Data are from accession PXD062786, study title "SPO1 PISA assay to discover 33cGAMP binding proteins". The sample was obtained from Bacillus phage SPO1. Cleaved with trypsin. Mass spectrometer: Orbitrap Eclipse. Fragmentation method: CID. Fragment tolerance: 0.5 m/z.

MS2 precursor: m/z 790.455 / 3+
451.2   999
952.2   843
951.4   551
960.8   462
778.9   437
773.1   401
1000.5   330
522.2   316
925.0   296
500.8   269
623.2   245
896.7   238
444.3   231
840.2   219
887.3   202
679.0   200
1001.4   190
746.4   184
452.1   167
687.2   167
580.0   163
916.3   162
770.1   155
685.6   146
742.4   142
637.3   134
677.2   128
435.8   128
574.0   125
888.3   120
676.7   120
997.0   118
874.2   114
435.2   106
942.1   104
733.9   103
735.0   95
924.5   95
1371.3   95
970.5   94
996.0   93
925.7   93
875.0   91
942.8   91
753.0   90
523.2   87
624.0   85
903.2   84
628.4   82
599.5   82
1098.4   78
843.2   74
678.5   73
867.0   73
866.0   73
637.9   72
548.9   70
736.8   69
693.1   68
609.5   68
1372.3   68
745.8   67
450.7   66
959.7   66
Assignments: {"y1 +K(tmtpro)": 451.2, "y2 +A": 522.2, "y3 +T": 623.2, "y8^2": 599.5, "y9^2 +G": 628.4, "y10^2 +N": 685.6, "b6": 887.3, "b7 +L": 1000.5, "b14^2": 874.2, "b15^2 +T": 924.5, "b16^2 +A": 959.7, "b8-18^2": 548.9, "b11-18^2": 678.5, "b4 or b11^2": 687.2, "y1 13C": 452.1, "y2 13C": 523.2, "y3 13C": 624.0, "b6 13C": 888.3, "b7 13C": 1001.4}
Best match: (tmtpro)-IGVLTVLNGTTDEETAK(tmtpro), high
PTMs: a TMTpro tag on the N-terminus and a TMTpro tag on K17
Molecular formula: C91[13C]14H179N21[15N]4O35
Monoisotopic mass: 2368.3347 Da
Share of listed intensity explained: 32%
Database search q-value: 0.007